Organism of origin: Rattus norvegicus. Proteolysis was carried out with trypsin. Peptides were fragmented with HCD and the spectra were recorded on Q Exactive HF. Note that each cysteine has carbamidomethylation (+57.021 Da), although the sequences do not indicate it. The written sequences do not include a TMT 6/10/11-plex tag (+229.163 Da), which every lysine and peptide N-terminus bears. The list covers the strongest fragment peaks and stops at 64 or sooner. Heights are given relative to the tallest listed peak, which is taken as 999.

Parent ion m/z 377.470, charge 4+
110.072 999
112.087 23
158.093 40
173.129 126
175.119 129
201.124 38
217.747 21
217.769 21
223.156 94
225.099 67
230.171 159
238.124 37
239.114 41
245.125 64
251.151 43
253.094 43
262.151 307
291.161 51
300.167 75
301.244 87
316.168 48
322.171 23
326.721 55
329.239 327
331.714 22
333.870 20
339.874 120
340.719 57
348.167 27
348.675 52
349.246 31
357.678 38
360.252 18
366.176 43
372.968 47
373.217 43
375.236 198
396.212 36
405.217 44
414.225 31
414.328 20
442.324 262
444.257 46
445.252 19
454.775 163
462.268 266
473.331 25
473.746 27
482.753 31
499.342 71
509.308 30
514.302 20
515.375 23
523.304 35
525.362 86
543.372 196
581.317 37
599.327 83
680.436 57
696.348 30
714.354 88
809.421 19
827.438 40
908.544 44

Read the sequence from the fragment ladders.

Precursor: m/z 377.470; charge: 4+; neutral mass: 1505.851 Da.

The y series goes from the C-terminus, and its starting value is water plus a proton (19.018):
y1 175.119: +156.101 = R
y2 262.151: +87.032 = S
y3 375.236: +113.085 = L/I
y4 462.268: +87.032 = S
y5 599.327: +137.059 = H
y6 714.354: +115.027 = D
y7 827.438: +113.084 = L/I
The whole peptide (MH+) lies 679.42 above the last y ion, matching a gap, not read here

b ladder, read from the N-terminal end, beginning with a proton (1.007):
b1 329.239: +328.232 = V with the terminal +229.16
b2 442.324: +113.085 = L/I
b3 543.372: +101.048 = T
b4 680.436: +137.064 = H
b6 908.544: +228.108 = perhaps D + L/I, or E + V, or M + P (order unknown)

The matched sequence, VLTHIDHSLSR, has a theoretical mass of 1505.852 Da. The steps do not tell L from I, so the letters chosen there are not shown by the ladders.

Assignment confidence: secure, 99%
Assignments: immonium H = 110.072; b_1 = 329.239; y_2 = 262.151; y_4 = 462.268; b_2 = 442.324; y_3 = 375.236; b_3 = 543.372; b_6++ = 454.775; intact tag = 230.171; y_1 = 175.119; internal SL-CO = 173.129; internal HI-CO = 223.156; y_6 = 714.354; a_1 = 301.244; b_3-H2O = 525.362; y_5 = 599.327; y_5++ = 300.167; internal HS = 225.099; y_2-NH3 = 245.125; b_4++ = 340.719; b_4 = 680.436; y_6-H2O++ = 348.675; y_5-H2O++ = 291.161; precursor-H2O++++ = 372.968; y_4-H2O = 444.257; b_6 = 908.544; y_7-H2O++ = 405.217; internal DH = 253.094; internal HI = 251.151; precursor-NH3++++ = 373.217; internal HID = 366.176; internal TH = 239.114; y_1-NH3 = 158.093; y_7 = 827.438; internal SL = 201.124; y_6++ = 357.678; y_5-H2O = 581.317; b_7++ = 523.304; y_7++ = 414.225; y_8++ = 482.753; y_6-H2O = 696.348; y_8-H2O++ = 473.746; y_8+++ = 322.171; a_3 = 515.375; immonium R-NH3 = 112.087; b_4-H2O++ = 331.714; b_7-H2O++ = 514.302; a_2 = 414.328; y_7-H2O = 809.421